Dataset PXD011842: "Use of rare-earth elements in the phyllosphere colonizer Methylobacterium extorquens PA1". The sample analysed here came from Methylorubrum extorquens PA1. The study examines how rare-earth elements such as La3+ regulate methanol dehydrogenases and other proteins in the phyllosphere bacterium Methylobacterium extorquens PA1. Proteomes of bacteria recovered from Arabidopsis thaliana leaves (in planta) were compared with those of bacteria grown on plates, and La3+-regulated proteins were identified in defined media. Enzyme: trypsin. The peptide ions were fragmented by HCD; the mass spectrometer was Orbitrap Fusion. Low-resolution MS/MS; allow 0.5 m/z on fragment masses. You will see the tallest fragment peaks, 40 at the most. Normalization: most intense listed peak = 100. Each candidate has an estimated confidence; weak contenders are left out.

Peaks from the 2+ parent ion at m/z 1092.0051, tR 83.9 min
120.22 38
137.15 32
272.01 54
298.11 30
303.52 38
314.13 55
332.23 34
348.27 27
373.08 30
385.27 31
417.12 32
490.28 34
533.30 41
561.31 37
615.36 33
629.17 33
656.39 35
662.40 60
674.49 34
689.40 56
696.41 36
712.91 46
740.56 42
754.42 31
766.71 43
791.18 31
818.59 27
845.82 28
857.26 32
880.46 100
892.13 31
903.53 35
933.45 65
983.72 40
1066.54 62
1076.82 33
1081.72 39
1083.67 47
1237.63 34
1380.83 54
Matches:
#1 IAEAFAAEGADAWFAEGATER (0.90)
Modified residues: none | Precursor mass error: -0.5 ppm | Matched intensity: 33% | From protein: Isoleucine--tRNA ligase (ileS, A0AAX3WNY5) | Protein positions: 539-559 | Taxon: Methylorubrum extorquens | Precursor neutral mass: 2181.996 Da
Peak labels:
120.22 imm. F
314.13 b3
385.27 b4
533.30 y5
656.39 b7-H2O
662.40 y6
674.49 b7
791.18 y15²⁺
880.46 y8
1066.54 y9
1380.83 y13